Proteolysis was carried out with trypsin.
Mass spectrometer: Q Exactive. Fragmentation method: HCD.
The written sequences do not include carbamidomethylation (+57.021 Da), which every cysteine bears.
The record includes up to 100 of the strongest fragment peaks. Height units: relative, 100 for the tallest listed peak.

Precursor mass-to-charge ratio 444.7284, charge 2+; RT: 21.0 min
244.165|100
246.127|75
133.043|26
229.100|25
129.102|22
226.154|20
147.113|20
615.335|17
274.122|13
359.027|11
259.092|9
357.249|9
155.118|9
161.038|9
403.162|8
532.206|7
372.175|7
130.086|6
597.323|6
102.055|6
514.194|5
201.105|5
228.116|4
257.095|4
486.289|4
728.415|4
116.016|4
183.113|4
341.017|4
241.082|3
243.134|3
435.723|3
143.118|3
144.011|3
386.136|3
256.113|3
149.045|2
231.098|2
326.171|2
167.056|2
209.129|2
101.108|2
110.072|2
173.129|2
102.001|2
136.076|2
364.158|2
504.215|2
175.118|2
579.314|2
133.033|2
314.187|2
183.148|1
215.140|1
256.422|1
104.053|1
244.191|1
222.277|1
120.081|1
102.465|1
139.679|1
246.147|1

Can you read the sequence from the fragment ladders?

The precursor's neutral mass is 887.442 Da, given m/z 444.7284 and charge 2+.

Series: y; read from: C-terminus; start: water plus a proton (19.018):
y1 147.113: +128.095 = K
y2 244.165: +97.052 = P
y3 357.249: +113.084 = L/I
y4 486.289: +129.040 = E
y5 615.335: +129.046 = a gap consistent with E
y6 728.415: +113.080 = L/I
Mass difference, last y ion to MH+: 160.03 = C(+57.02)

We read the b series from the N-terminus, starting from a proton (1.007):
b2 274.122: +273.115 = a mass that would fit C(+57.02) + L/I, or S + W
b3 403.162: +129.040 = a gap consistent with E
b4 532.206: +129.044 = E
Gap from the last b ion to MH+ - H2O: 338.23 = residues not identified by this step

From these steps alone: CL{129.040}ELPK. L is written for L/I.

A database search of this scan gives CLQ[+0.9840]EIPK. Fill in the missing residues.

Gap 129.040 -> Q[+0.9840] (129.043)
Whole peptide: calculated 887.442 Da, measured 887.442.

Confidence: high
Interpreted peaks:
101.108: K immonium
102.055: E immonium
129.102: y1-18
130.086: y1-17
133.043: a1
147.113: y1
215.140: internal LQ[+0.9840]-28
226.154: y2-18
231.098: internal Q[+0.9840]E-28
241.082: internal Q[+0.9840]E-18
243.134: internal LQ[+0.9840]
244.165: y2
246.127: a2
256.113: b2-18
259.092: internal Q[+0.9840]E
274.122: b2
357.249: y3
372.175: internal LQ[+0.9840]E
386.136: b3-17
403.162: b3
435.723: p-18^2
486.289: y4
504.215: a4
514.194: b4-18
532.206: b4
597.323: y5-18
615.335: y5
728.415: y6